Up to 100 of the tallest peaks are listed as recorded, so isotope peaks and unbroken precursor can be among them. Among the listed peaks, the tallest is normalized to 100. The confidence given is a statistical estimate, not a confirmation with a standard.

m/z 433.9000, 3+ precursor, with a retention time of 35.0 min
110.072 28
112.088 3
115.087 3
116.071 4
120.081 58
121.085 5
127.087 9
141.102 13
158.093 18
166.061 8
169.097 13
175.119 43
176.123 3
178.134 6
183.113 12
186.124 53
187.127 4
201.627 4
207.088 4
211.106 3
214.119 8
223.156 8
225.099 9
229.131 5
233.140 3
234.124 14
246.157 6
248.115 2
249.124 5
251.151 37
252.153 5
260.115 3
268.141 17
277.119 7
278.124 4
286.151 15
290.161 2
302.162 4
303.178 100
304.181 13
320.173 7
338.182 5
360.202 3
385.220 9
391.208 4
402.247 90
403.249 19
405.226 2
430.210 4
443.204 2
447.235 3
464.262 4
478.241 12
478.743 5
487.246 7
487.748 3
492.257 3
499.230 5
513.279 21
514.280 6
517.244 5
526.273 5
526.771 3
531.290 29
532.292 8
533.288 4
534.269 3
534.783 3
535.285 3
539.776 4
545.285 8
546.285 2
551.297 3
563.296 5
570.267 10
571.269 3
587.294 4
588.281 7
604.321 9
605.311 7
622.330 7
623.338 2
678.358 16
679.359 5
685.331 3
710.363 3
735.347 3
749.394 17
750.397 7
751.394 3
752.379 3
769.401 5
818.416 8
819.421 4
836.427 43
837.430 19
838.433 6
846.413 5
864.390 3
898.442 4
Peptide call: NVLHSAFEVGAR
Certainty: 0.99
Modifications: none
Molecular formula: C57H90N18O17
Monoisotopic mass: 1298.6731 Da
Matched intensity: 80%
Bonds covered: 10 of 11
Protein: GDP-L-fucose synthase (GFUS, Q13630)
Position in protein: 96-107
Species: Homo sapiens
Annotation:
mz,ion
110.072,Imm-H
112.088,Imm-R-NH3
120.081,Imm-F
121.085,Imm-F M+1
158.093,y1-NH3+
175.119,y1+
176.123,y1+ M+1
186.124,a2+
187.127,a2+ M+1
201.627,y4++
207.088,HS-H2O internal
214.119,b2+
223.156,LH-CO internal
225.099,HS internal
229.131,y2-NH3+
246.157,y2+
249.124,FE-CO internal
251.151,LH internal
252.153,LH internal M+1
277.119,FE internal
286.151,y3-NH3+
303.178,y3+
304.181,y3+ M+1
320.173,LHS-H2O internal
338.182,LHS internal
385.220,y4-NH3+
402.247,y4+
403.249,y4+ M+1
443.204,HSAF internal
447.235,b4-NH3+
464.262,b4+
478.241,y9-H2O++
478.743,y9-H2O++ M+1
487.246,y9++
487.748,y9++ M+1
513.279,y5-H2O+
514.280,y5-H2O+ M+1
531.290,y5+
532.292,y5+ M+1
533.288,b5-H2O+
534.269,b5-NH3+
534.783,y10-H2O++
535.285,y10-H2O++ M+1
551.297,b5+
604.321,b6-H2O+
605.311,b6-NH3+
622.330,b6+
623.338,b6+ M+1
678.358,y6+
679.359,y6+ M+1
749.394,y7+
750.397,y7+ M+1
751.394,y7+ M+2
752.379,b7-NH3+
769.401,b7+
818.416,y8-H2O+
819.421,y8-H2O+ M+1
836.427,y8+
837.430,y8+ M+1
838.433,y8+ M+2
898.442,b8+

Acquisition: Sample: Homo sapiens. The technique used to fragment the peptides was HCD.